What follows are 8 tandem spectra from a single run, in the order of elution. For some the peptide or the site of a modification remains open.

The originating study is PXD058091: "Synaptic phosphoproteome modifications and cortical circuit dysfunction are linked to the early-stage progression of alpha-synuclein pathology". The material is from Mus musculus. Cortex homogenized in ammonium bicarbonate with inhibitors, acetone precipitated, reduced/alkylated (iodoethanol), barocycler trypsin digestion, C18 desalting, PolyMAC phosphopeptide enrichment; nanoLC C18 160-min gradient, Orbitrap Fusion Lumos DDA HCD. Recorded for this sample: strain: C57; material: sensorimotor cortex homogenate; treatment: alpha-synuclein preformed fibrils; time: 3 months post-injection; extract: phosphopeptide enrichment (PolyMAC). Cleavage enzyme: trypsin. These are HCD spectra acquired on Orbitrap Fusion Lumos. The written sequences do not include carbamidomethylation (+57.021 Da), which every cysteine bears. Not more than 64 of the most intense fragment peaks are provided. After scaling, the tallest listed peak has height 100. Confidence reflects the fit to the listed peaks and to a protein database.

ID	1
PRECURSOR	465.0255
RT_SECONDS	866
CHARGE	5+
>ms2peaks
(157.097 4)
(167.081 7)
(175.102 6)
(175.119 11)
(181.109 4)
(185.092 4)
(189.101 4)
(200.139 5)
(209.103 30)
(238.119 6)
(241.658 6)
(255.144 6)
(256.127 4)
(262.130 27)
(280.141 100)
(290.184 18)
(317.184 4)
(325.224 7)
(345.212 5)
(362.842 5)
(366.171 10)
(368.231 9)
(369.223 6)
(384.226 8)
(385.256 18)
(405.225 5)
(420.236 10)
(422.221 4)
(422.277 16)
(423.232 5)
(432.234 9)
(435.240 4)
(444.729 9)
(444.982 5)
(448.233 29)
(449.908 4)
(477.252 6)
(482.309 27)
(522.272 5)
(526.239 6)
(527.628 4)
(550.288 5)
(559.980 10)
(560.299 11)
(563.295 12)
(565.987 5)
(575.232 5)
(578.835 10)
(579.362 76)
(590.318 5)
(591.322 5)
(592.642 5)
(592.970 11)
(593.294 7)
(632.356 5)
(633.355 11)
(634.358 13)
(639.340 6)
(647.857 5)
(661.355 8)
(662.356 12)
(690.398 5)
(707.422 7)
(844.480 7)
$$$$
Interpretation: HAAPAPSAKS[+79.9663]S[+79.9663]PSKHQPPPIR (45%); alternatively HAAPAPS[+79.9663]AKSS[+79.9663]PSKHQPPPIR (35%); alternatively HAAPAPS[+79.9663]AKS[+79.9663]SPSKHQPPPIR (15%)
The site of the modification is ambiguous.
Fragment annotation, taking the likeliest candidate: 175.119 = y1 | 385.256 = y3 | 482.309 = y4 | 241.658 = y4^2+ | 579.362 = y5 | 290.184 = y5^2+ | 707.422 = y6 | 844.480 = y7 | 578.835 = y10^2+ | 209.103 = b2 | 280.141 = b3 | 189.101 = b4^2+ | 448.233 = b5 | 368.231 = y3-NH3 | 690.398 = y6-NH3 | 262.130 = b3-H2O | 181.109 = a2 | 420.236 = a5 | 157.097 = internal-PS-CO | 167.081 = internal-PS-H2O | 185.092 = internal-PS | 200.139 = internal-AK | 238.119 = internal-APS-H2O | 256.127 = internal-APS | 384.226 = internal-PSAK

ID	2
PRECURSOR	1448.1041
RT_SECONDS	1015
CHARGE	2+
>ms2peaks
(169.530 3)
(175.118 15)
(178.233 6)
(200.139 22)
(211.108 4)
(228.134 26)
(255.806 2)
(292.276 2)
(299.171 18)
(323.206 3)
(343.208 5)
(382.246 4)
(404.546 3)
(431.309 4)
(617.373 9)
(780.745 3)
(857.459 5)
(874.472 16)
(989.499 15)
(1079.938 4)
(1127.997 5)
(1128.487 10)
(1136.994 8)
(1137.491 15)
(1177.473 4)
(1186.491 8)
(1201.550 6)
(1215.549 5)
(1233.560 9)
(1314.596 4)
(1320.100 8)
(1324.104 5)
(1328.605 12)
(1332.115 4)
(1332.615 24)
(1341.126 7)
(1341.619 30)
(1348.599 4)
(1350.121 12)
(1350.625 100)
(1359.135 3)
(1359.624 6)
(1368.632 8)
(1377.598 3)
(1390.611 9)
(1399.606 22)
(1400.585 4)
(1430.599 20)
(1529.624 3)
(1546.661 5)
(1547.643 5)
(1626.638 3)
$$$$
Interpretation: NLAKPGVTSTS[+79.9663]DS[+79.9663]EDEDDQEGEKKR (25%); alternatively NLAKPGVTS[+79.9663]TSDS[+79.9663]EDEDDQEGEKKR (20%); alternatively NLAKPGVTST[+79.9663]SDS[+79.9663]EDEDDQEGEKKR (15%); alternatively NLAKPGVT[+79.9663]STSDS[+79.9663]EDEDDQEGEKKR (10%); alternatively other (30%)
The site of the modification is ambiguous.
Fragment annotation, taking the likeliest candidate: 175.118 = y1 | 431.309 = y3 | 617.373 = y5 | 874.472 = y7 | 989.499 = y8 | 1233.560 = y10 | 1348.599 = y11 | 228.134 = b2 | 299.171 = b3 | 1215.549 = y10-H2O | 1546.661 = y13-H3PO4 | 1626.638 = y13-H2O | 211.108 = b2-NH3 | 200.139 = a2 | 382.246 = internal-KPGV

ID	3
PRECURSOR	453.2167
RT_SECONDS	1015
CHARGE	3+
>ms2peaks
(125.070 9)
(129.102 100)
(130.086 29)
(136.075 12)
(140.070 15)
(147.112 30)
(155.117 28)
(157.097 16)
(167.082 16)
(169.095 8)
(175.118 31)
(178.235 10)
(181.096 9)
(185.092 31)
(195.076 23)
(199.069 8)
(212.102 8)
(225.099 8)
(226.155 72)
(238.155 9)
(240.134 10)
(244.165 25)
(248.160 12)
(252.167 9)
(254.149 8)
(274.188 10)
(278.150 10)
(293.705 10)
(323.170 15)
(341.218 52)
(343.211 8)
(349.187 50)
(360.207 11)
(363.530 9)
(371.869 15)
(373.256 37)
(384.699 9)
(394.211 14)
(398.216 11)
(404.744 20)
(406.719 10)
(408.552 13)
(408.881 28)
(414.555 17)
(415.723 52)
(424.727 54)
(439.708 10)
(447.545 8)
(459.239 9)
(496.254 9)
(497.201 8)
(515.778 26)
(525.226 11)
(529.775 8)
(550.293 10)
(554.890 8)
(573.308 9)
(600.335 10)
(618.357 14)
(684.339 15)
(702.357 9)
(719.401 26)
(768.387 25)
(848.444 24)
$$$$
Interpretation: QTS[+79.9663]IETDRVTK (85%); alternatively QT[+79.9663]SIETDRVTK (10%)
The site of the modification is ambiguous.
Fragment annotation, taking the likeliest candidate: 147.112 = y1 | 248.160 = y2 | 252.167 = y4^2+ | 618.357 = y5 | 719.401 = y6 | 360.207 = y6^2+ | 848.444 = y7 | 424.727 = y7^2+ | 129.102 = y1-H2O | 130.086 = y1-NH3 | 600.335 = y5-H2O | 415.723 = y7-H2O^2+ | 515.778 = y9-H3PO4^2+ | 212.102 = b2-H2O | 497.201 = b8-H2O^2+ | 447.545 = p-NH3^3+

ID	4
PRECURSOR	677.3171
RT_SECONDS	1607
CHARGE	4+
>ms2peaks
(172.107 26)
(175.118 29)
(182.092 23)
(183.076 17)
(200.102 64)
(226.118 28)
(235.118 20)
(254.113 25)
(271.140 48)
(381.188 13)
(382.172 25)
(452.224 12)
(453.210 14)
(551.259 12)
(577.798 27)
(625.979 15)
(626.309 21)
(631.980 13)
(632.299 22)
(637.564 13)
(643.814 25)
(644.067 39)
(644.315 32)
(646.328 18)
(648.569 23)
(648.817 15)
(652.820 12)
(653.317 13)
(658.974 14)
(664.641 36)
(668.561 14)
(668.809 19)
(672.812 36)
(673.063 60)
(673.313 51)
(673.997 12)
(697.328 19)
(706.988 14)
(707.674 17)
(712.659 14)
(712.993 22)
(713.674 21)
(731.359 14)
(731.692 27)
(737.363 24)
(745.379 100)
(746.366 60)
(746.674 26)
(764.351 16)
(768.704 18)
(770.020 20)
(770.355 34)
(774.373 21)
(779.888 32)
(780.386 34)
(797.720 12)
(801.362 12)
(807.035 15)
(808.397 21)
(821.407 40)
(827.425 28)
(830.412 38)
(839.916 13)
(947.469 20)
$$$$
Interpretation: QAAQATGSPHTS[+79.9663]PTHGGGRPMPMPVR (98%)
Fragment annotation: 175.118 = y1 | 827.425 = y7 | 577.798 = y11^2+ | 646.328 = y12^2+ | 745.379 = y14^2+ | 664.641 = y18^3+ | 712.659 = y20^3+ | 770.020 = y22^3+ | 200.102 = b2 | 271.140 = b3 | 779.888 = y15-H3PO4^2+ | 830.412 = y16-H3PO4^2+ | 947.469 = y18-H3PO4^2+ | 182.092 = b2-H2O | 183.076 = b2-NH3 | 254.113 = b3-NH3 | 381.188 = b4-H2O | 382.172 = b4-NH3 | 452.224 = b5-H2O | 453.210 = b5-NH3 | 697.328 = b8-H2O | 172.107 = a2 | 652.820 = p-H3PO4^4+ | 672.812 = p-H2O^4+ | 673.063 = p-NH3^4+ | 235.118 = internal-PH | 653.317 = internal-PMPMPV | 673.313 = p-NH3^4+ isotope | 712.993 = y20^3+ isotope | 770.355 = y22^3+ isotope | 780.386 = y15-H3PO4^2+ isotope

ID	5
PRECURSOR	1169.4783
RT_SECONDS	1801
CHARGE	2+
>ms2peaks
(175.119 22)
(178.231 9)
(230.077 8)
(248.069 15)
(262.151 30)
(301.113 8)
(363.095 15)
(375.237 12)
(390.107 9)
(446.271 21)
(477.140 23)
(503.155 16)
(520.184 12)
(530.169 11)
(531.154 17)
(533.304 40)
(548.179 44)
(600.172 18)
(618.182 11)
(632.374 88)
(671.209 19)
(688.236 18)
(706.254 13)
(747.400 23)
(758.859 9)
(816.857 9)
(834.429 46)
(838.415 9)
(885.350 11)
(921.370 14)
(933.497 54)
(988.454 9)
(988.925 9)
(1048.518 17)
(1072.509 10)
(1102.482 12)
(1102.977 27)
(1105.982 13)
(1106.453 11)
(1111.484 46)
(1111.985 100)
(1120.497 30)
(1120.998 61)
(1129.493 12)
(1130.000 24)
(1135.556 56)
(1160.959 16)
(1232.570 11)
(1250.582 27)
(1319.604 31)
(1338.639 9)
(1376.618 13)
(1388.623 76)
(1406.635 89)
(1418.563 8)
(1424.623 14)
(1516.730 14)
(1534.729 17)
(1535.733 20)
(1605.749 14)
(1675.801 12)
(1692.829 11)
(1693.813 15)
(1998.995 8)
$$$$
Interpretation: SCDNASAKSS[+79.9663]DSDVSDVSAISR (99%)
Fragment annotation: 175.119 = y1 | 262.151 = y2 | 375.237 = y3 | 446.271 = y4 | 533.304 = y5 | 632.374 = y6 | 747.400 = y7 | 834.429 = y8 | 933.497 = y9 | 1048.518 = y10 | 1135.556 = y11 | 1250.582 = y12 | 816.857 = y15^2+ | 248.069 = b2 | 363.095 = b3 | 477.140 = b4 | 548.179 = b5 | 706.254 = b7 | 921.370 = b9 | 1232.570 = y12-H2O | 1319.604 = y13-H3PO4 | 1406.635 = y14-H3PO4 | 1534.729 = y15-H3PO4 | 530.169 = b5-H2O | 531.154 = b5-NH3 | 618.182 = b6-NH3 | 688.236 = b7-H2O | 520.184 = a5 | 1120.497 = p-H3PO4^2+ | 1160.959 = p-NH3^2+ | 230.077 = internal-DN | 301.113 = internal-DNA | 390.107 = internal-CDN | 1120.998 = p-H3PO4^2+ isotope | 1535.733 = y15-H3PO4 isotope

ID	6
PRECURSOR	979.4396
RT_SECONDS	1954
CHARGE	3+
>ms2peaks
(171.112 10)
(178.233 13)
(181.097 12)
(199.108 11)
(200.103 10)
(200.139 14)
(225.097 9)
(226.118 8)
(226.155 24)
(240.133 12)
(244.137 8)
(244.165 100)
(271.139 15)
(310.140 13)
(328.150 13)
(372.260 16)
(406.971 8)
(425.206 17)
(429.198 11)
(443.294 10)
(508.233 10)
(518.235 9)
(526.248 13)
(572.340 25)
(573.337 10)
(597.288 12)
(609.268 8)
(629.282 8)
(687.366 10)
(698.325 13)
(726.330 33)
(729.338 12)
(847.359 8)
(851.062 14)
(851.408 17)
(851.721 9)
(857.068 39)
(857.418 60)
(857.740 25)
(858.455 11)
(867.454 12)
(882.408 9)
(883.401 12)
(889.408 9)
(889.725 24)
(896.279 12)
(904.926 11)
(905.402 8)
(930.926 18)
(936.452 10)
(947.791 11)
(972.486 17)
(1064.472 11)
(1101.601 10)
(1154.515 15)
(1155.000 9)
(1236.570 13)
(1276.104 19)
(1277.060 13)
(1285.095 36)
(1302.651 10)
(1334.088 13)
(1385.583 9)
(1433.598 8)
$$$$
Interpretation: AAQPPT[+79.9663]ETAESSQAEEEKDAVDEAKPK (30%); alternatively AAQPPTET[+79.9663]AESSQAEEEKDAVDEAKPK (25%); alternatively AAQPPTETAESS[+79.9663]QAEEEKDAVDEAKPK (15%); alternatively AAQPPTETAES[+79.9663]SQAEEEKDAVDEAKPK (15%)
The site of the modification is ambiguous.
Fragment annotation, taking the likeliest candidate: 244.165 = y2 | 372.260 = y3 | 443.294 = y4 | 572.340 = y5 | 687.366 = y6 | 972.486 = y9 | 930.926 = y17^2+ | 271.139 = b3 | 226.155 = y2-H2O

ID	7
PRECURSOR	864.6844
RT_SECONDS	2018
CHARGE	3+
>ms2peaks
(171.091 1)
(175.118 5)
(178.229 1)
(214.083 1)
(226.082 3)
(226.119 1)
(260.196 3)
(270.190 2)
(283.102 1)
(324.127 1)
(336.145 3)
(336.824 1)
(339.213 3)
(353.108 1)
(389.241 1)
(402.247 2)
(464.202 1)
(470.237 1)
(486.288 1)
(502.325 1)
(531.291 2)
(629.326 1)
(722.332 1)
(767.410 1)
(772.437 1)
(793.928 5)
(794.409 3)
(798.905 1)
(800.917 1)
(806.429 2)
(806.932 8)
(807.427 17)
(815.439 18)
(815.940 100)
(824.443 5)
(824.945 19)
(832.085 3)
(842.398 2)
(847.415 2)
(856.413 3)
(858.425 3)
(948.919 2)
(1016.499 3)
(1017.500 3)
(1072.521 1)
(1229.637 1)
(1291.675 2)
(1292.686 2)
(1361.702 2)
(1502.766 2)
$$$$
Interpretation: [-17.0265]-QNGSNDS[+79.9663]DRYSDNDEDSKIELK (35%); alternatively [-17.0265]-QNGSNDSDRYSDNDEDS[+79.9663]KIELK (20%); alternatively [-17.0265]-QNGSNDSDRYS[+79.9663]DNDEDSKIELK (15%); alternatively [-17.0265]-QNGS[+79.9663]NDSDRYSDNDEDSKIELK (15%); alternatively other (15%)
The site of the modification is ambiguous.
Fragment annotation, taking the likeliest candidate: 260.196 = y2 | 389.241 = y3 | 502.325 = y4 | 856.413 = y14^2+ | 226.082 = b2 | 283.102 = b3 | 815.439 = y7-NH3 | 847.415 = y14-H2O^2+ | 353.108 = b4-NH3

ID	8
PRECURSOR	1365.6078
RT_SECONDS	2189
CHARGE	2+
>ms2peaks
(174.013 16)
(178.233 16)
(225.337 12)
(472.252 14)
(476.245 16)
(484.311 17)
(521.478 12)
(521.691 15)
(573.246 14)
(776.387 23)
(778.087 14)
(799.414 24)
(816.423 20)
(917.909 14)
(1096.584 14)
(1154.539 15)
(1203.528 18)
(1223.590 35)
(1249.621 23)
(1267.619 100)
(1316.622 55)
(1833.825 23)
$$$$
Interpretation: LLKEGEEPTVYS[+79.9663]DDEEPKDETAR (85%); alternatively other (15%)
Fragment annotation: 476.245 = y4 | 816.423 = y7 | 484.311 = b4 | 799.414 = b7 | 1096.584 = b10 | 1203.528 = y21-H3PO4^2+ | 1316.622 = p-H3PO4^2+